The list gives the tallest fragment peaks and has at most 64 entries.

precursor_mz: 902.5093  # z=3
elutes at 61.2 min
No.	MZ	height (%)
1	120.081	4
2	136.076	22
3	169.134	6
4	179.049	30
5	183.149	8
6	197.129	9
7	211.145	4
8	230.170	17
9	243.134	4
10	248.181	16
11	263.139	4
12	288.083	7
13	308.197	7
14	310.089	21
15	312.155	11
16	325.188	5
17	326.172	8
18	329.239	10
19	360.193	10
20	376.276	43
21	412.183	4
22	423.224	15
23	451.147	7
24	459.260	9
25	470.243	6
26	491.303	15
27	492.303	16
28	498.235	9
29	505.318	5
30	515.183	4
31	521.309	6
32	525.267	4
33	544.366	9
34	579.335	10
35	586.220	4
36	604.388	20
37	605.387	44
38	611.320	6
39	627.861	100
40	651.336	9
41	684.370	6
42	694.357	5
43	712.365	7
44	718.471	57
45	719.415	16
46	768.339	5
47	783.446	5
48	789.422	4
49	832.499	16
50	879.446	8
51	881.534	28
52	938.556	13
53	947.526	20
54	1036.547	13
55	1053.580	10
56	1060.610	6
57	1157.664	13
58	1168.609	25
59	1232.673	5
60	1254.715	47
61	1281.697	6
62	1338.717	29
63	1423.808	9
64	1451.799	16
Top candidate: (tmt)-VYIIYGN(deam)DLGLPPIDLDLDK(tmt) (0.99)
Mods: a TMT 6/10/11-plex tag on the N-terminus, deamidation on N7 and a TMT 6/10/11-plex tag on K20
Elemental formula: C121[13C]8H203N23[15N]2O37
Mass error: +3.0 ppm
Matched intensity: 75%
Backbone bonds with an ion: 19 of 19
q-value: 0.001
Protein match: Phosphatidylinositol-glycan-specific phospholipase D (Gpld1, Q8VCU2)
Location: 416-435
Neutral mass: 2704.506 Da
Fragment annotation: 376.276 y1, 491.303 y2, 604.388 y3, 719.415 y4, 832.499 y5, 947.526 y6, 1060.610 y7, 1157.664 y8, 579.335 y8(2+), 1254.715 y9, 627.861 y9(2+), 329.239 b1, 492.303 b2, 605.387 b3, 718.471 b4, 881.534 b5, 938.556 b6, 1053.580 b7, 1168.609 b8, 1281.697 b9, 1338.717 b10, 1451.799 b11, 1036.547 b7-NH3, 1423.808 a11, 183.149 int LP-CO, 211.145 int LP, 288.083 int GN(deam)D, 308.197 int LPP, 326.172 int PID, 423.224 int PPID, 451.147 int YGN(deam)D, 651.336 int PPIDLD, 136.076 immonium Y, 230.170 whole tag

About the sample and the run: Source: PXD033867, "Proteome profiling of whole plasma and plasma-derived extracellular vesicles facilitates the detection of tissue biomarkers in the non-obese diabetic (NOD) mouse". Sample source (organism): Mus musculus. Conditions of this sample: strain: NOD; fraction: HiRIEF fraction 01. The proteins had been digested by trypsin. The instrument in this experiment was Q Exactive HF; ions were fragmented by HCD.